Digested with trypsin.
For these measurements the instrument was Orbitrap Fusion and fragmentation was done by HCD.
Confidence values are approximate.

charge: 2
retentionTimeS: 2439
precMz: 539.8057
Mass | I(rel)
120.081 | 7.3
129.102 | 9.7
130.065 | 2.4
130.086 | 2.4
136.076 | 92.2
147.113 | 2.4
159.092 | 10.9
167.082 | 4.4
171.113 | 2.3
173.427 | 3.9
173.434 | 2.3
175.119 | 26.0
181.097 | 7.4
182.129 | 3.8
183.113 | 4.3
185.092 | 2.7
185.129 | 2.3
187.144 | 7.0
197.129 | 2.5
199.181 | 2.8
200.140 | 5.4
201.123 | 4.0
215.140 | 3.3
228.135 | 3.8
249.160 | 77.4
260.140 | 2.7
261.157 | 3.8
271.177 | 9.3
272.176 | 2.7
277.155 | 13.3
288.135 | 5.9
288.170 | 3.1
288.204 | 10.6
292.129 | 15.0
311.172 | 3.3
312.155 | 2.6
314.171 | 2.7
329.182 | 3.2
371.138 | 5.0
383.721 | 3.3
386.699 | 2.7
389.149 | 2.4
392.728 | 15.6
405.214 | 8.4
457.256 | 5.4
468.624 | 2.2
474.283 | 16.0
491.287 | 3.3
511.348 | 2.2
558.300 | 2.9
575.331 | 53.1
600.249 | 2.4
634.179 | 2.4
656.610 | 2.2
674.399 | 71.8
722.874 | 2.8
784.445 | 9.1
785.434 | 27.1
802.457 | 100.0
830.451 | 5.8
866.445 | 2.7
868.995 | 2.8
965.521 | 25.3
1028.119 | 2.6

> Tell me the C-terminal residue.
It is arginine (R).

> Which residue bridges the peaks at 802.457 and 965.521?
Gap of 163.064 observed, consistent with residue mass 163.063 for tyrosine (Y).

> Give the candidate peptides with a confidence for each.
LYQVTWLR
Reliability: 99%
Lower-ranked matches: n/a

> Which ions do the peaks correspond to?
immonium Y (136.076), immonium W (159.092), y1 (175.119), int. VT-H2O (183.113), int. QV-CO (200.140), int. VT (201.123), int. QV (228.135), a2 (249.160), int. TW-CO (260.140), y2-NH3 (271.177), b2 (277.155), int. TW (288.135), y4++ (288.170), y2 (288.204), int. YQ (292.129), int. QVT-H2O (311.172), int. QVT (329.182), y6-H2O++ (392.728), b3 (405.214), y3-NH3 (457.256), y3 (474.283), y4-NH3 (558.300), y4 (575.331), y5 (674.399), y6-H2O (784.445), y6-NH3 (785.434), y6 (802.457), y7 (965.521)

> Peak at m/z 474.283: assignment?
Peak at m/z 474.283, assigned y3: the last 3 residues (WLR), charge 1+.